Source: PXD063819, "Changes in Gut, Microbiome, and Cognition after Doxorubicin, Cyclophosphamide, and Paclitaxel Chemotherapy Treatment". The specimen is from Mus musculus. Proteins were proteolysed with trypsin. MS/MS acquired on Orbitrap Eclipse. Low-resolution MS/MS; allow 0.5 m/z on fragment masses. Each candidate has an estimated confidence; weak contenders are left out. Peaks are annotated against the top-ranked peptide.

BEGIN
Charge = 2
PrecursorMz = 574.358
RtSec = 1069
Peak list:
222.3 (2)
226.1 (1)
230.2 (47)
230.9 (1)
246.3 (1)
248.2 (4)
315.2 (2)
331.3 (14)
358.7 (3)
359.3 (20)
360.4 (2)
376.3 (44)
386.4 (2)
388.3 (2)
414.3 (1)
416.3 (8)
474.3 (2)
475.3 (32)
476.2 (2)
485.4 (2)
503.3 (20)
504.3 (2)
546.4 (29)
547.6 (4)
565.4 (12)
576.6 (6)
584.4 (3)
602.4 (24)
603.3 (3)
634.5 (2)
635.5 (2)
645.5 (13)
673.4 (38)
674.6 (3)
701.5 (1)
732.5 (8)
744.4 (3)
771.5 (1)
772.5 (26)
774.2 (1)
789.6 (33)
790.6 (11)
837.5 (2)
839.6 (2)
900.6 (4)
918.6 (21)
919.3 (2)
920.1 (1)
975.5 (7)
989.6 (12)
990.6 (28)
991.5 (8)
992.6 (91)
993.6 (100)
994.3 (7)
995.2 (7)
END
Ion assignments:
y1	376.3
y3	546.4
y4	645.5
y5	732.5
y6	789.6
b1	359.3
b2	416.3
b3	503.3
b4	602.4
b5	673.4
b6	772.5
b4-H2O	584.4
a1	331.3
a6	744.4
a3 or y2	475.3
prec-H2O²⁺	565.4
b1 iso1	360.4
b3 iso1	504.3
y3 iso1	547.6
b4 iso1	603.3
b5 iso1	674.6
y6 iso1	790.6
Likeliest peptide: (+229.16)-EGSVAVK(+229.16), almost certain, 99%
Modifications: a TMT 6/10/11-plex tag on the N-terminus and a TMT 6/10/11-plex tag on K7
Chemical formula: C45[13C]8H92N10[15N]2O15
Calculated monoisotopic mass: 1146.7014 Da
Explained intensity: 48%
From protein: Unconventional myosin-Ia (Myo1a, O88329)
Protein's organism: Mus musculus
Stretches of unproven order: none